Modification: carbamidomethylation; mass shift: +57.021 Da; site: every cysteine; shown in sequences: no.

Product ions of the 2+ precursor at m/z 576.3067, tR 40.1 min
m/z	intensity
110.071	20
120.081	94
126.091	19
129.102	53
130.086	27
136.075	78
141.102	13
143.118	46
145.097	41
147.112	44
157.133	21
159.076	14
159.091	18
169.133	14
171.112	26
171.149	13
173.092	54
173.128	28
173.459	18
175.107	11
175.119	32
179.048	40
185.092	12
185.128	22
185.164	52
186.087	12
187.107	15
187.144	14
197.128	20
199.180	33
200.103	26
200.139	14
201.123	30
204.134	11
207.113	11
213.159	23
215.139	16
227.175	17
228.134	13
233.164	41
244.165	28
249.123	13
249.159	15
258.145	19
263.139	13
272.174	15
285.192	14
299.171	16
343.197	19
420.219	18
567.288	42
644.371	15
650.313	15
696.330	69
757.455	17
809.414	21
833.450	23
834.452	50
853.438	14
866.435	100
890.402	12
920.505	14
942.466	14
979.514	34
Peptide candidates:
- TALGIEFGSTR, 0.99
Precursor mass error: +0.5 ppm
Bonds covered: 7 of 10
Stretches of unproven order: T1-A2, G8-T10
Interpreted peaks:
120.081  imm. F
145.097  a2+
173.092  b2+
175.119  y1+
343.197  b4+
420.219  y4+
567.288  y5+
696.330  y6+
809.414  y7+
866.435  y8+
979.514  y9+

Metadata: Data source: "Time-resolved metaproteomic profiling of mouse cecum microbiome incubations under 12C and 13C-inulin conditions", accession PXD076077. Protease for the digest: trypsin. For these measurements the instrument was Orbitrap Fusion and fragmentation was done by HCD.